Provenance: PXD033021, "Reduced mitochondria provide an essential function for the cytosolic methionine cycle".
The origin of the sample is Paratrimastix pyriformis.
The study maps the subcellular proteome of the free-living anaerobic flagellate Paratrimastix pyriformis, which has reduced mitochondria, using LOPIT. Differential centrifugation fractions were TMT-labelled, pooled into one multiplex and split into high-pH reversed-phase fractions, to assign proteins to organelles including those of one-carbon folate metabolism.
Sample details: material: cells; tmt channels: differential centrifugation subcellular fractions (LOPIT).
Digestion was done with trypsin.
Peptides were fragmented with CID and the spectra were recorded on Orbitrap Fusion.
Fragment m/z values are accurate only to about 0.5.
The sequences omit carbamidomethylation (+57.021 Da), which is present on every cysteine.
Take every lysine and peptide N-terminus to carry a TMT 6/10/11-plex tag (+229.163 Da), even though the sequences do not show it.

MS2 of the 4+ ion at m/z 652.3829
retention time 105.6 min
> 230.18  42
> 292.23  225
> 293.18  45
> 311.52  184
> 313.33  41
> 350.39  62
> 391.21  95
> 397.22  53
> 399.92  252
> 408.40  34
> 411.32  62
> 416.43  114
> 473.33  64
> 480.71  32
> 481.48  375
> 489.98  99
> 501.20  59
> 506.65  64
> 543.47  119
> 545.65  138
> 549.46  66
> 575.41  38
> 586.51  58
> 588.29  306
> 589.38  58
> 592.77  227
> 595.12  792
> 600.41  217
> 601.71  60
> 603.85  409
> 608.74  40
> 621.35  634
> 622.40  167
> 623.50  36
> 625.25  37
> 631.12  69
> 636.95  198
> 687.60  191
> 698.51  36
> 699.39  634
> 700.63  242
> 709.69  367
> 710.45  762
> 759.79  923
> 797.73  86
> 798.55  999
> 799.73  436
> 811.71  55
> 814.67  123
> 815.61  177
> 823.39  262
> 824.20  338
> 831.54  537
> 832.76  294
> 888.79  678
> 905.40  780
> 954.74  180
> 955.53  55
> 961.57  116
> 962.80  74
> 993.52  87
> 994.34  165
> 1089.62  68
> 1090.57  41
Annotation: 411.32: y3, 621.35: y5, 831.54: y7, 416.43: y7(2+), 759.79: y11(2+), 823.39: y12(2+), 905.40: y13(2+), 603.85: y13(3+), 954.74: y14(2+), 636.95: y14(3+), 600.41: b4, 699.39: b5, 798.55: b6, 399.92: b6(2+), 961.57: b7, 481.48: b7(2+), 1089.62: b8, 888.79: b12(2+), 993.52: b14(2+), 814.67: y12-H2O(2+), 473.33: a3, 595.12: b9(2+) or y8(2+), 709.69: b11(2+) or y10(2+), 622.40: y5+i, 799.73: b6+i, 1090.57: b8+i
Ranking:
1. VGDVVVYQVDDKPIPIVHR, 0.99
PTMs: only the fixed ones | Formula: C114[13C]8H198N28[15N]2O32 | Theoretical neutral mass: 2605.4998 Da | Cleavages seen: 8 of 18 | Protein: Signal peptidase complex catalytic subunit SEC11 (PAPYR_965, A0ABQ8UXP8) | Protein positions: 80-98 | Stretches of unproven order: V1-V4, V9-K12, P13-I14, P15-I16, V17-R19